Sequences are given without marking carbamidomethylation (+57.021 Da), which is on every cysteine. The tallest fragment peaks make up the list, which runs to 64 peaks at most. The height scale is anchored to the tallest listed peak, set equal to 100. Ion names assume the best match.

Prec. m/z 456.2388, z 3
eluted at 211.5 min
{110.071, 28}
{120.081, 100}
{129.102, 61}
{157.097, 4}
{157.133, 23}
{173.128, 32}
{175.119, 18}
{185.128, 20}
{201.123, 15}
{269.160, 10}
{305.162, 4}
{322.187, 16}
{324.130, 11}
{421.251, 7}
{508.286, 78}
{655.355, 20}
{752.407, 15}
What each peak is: 175.12 = y1+ +R | 322.19 = y2+ +F | 421.25 = y3+ +V | 508.29 = y4+ +S | 655.36 = y5+ +F | 752.41 = y6+ +P | 185.13 = b2+ +LA | 305.16 = y2-NH3+ | 157.13 = a2+ | 173.13 = int. SL-CO | 201.12 = int. SL | 120.08 = immonium F
Rank 1: LASLDDPFSVFR
Estimated confidence: 0.99
Close rivals: none found
Monoisotopic mass: 1365.6929 Da
Precursor mass error: +1.2 ppm
Intensity explained: 75%
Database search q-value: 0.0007
Source protein: Succinate dehydrogenase iron-sulfur subunit (sdhB, Q88FA8)
Protein positions: 190-201
Organism: Pseudomonas putida
Observed mass: 1365.695 Da

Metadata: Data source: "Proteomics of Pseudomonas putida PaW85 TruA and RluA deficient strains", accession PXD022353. The sample was prepared from Pseudomonas putida KT2440. Recorded for this sample: strain: PaW85 (KT2440 isogenic); material: whole cells; genotype: rluA deletion; medium: M9 glucose + casamino acids; time: mid-log phase. Proteolysis: trypsin. Data acquired on LTQ Orbitrap XL.